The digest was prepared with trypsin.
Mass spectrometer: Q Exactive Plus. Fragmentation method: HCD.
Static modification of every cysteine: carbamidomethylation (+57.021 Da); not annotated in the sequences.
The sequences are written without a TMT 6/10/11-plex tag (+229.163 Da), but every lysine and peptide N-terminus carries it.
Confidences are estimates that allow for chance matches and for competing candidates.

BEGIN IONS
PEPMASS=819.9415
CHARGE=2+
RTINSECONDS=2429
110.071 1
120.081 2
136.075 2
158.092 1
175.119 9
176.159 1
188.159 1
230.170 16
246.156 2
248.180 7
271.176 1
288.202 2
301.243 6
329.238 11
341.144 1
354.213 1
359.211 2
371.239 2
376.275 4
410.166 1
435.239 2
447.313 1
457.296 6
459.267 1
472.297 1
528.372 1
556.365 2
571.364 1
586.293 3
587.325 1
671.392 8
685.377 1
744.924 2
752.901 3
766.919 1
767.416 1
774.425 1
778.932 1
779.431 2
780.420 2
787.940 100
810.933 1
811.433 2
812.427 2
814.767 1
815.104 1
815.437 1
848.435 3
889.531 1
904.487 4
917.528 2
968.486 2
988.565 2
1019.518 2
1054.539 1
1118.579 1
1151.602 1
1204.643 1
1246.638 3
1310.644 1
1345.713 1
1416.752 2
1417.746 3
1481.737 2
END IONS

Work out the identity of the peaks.
175.119 → y1
288.202 → y2
435.239 → y3
968.486 → y8
1310.644 → y11
329.238 → b1
457.296 → b2
556.365 → b3
671.392 → b4
917.528 → b6
988.565 → b7
1204.643 → b9
158.092 → y1-NH3
271.176 → y2-NH3
371.239 → y3-CH4SO
904.487 → y8-CH4SO
1019.518 → y9-CH4SO
1118.579 → y10-CH4SO
1246.638 → y11-CH4SO
301.243 → a1
528.372 → a3
889.531 → a6
787.940 → precursor-CH4SO++
810.933 → precursor-H2O++
811.433 → precursor-NH3++
120.081 → imm F
230.170 → tag ion

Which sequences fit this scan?
VQVDFVASEM[Oxidation]LR
Probability correct: 0.99

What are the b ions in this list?
b1, b2, b3, b4, b6, b7 and b9.

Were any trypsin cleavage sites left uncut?
There are none.